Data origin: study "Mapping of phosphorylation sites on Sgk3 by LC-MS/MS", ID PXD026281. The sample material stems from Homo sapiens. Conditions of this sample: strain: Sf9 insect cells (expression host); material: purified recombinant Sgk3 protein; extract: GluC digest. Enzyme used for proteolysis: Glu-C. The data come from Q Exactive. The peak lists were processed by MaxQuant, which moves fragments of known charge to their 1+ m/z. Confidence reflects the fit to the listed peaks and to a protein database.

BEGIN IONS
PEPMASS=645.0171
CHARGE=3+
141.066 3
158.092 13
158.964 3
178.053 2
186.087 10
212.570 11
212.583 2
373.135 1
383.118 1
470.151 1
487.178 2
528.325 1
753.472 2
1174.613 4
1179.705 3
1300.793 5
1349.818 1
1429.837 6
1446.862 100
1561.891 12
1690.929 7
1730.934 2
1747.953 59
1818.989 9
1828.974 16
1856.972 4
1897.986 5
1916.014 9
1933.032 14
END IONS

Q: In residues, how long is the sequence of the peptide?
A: Length: 18 residues.

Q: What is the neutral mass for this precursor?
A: That works out to 1932.029 Da: (m/z − 1.00728) × 3.

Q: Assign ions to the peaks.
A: 528.325 = y4+, 753.472 = y6+ +PK, 1179.705 = y10+, 1349.818 = y12+ +GL, 1446.862 = y13+ +P, 1561.891 = y14+ +D, 1690.929 = y15+ +E, 1747.953 = y16+ +G, 1818.989 = y17+ +A, 186.087 = b2+ +NA, 487.178 = b5+ +GED, 1429.837 = y13-NH3+, 1730.934 = y16-NH3+, 470.151 = b5-NH3+, 158.092 = a2+, 1933.032 = precursor+, 373.135 = internal AGED

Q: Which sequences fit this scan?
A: NAGEDPGLARQAPKPRKQ
Confidence: firm, 99%
Lower-ranked matches: none close

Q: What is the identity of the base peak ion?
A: The identity of the m/z 1446.862 peak is y13+: the last 13 residues (PGLARQAPKPRKQ), charge 1+.

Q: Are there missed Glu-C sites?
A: 1: after E4.

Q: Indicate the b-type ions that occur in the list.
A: b2 and b5.

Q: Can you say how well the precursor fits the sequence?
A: Taking 645.0169 as the calculated m/z, the error equals +0.3 ppm.